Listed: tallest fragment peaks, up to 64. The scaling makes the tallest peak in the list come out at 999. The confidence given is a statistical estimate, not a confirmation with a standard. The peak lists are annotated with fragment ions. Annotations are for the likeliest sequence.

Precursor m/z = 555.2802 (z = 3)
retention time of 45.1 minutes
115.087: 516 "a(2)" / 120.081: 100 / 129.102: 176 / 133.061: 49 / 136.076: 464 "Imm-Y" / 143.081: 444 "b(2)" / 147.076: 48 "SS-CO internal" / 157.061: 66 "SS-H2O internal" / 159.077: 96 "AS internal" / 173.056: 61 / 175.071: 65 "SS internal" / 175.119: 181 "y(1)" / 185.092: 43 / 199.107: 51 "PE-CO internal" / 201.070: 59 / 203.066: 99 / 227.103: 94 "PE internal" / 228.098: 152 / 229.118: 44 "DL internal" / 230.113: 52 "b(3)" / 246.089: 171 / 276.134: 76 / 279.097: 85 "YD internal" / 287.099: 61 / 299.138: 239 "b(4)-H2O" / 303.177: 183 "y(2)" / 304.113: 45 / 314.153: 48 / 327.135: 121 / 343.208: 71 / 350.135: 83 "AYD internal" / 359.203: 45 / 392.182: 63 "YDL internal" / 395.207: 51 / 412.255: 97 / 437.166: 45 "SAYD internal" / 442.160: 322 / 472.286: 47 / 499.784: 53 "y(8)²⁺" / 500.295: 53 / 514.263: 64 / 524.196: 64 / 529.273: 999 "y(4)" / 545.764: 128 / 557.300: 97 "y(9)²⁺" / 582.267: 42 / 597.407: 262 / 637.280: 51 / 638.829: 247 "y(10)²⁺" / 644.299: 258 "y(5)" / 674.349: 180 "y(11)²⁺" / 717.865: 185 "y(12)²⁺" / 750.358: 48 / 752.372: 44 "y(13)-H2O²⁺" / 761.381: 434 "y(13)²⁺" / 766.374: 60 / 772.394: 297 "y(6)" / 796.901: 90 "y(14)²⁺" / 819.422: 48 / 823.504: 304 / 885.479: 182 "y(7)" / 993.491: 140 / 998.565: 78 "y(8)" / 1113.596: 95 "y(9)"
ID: AASSAYDLLKDPEQR (0.99)
Modifications: none
Molecular formula: C71H114N20O26
Calculated mass: 1662.8213 Da
Precursor error: -1.5 ppm
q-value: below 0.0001
Order taken from the database: P12-E13

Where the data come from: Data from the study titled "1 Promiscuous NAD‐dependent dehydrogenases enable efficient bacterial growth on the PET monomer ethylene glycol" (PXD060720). This one is from Paracoccus denitrificans SD1. Cleavage enzyme: trypsin. MS2 spectra: HCD, acquired on Orbitrap Exploris 480.